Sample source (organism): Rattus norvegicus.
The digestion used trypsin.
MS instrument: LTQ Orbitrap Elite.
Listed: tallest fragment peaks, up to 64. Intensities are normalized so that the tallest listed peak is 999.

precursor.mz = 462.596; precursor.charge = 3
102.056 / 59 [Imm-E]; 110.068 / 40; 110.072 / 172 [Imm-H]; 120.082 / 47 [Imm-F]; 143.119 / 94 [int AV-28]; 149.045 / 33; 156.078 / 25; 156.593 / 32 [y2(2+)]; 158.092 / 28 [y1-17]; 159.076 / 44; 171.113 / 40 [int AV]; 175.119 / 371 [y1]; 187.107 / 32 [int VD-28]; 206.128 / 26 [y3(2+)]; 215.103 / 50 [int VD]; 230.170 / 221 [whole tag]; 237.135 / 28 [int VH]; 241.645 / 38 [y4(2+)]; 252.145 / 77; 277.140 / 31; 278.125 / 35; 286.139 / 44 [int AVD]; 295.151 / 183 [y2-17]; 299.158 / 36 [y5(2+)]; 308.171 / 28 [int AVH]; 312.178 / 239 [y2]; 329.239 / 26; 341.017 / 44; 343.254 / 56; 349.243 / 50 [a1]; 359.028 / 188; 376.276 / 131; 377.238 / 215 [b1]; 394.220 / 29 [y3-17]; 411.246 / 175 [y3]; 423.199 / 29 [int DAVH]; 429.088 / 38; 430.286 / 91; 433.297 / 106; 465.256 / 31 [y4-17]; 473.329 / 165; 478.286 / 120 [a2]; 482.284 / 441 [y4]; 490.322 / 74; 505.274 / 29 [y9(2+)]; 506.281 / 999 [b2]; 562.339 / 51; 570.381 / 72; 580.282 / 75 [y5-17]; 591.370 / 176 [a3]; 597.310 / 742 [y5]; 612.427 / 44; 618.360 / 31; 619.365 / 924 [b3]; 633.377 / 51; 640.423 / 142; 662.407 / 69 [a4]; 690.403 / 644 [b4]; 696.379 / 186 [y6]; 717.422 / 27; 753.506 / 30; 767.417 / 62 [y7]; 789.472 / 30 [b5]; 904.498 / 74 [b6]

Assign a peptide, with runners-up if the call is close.
[+229.1629]-FELAVDAVHR
Conf.: high

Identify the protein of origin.
Ataxin 2-like (Atxn2l, A0A0G2JYE0), residues 154 to 163; number of other genes with the same peptide: 1.

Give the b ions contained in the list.
b1, b2, b3, b4, b5 and b6.

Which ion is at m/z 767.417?
The ion y7 gives the peak at m/z 767.417; it corresponds to the last 7 residues (AVDAVHR), charge 1+.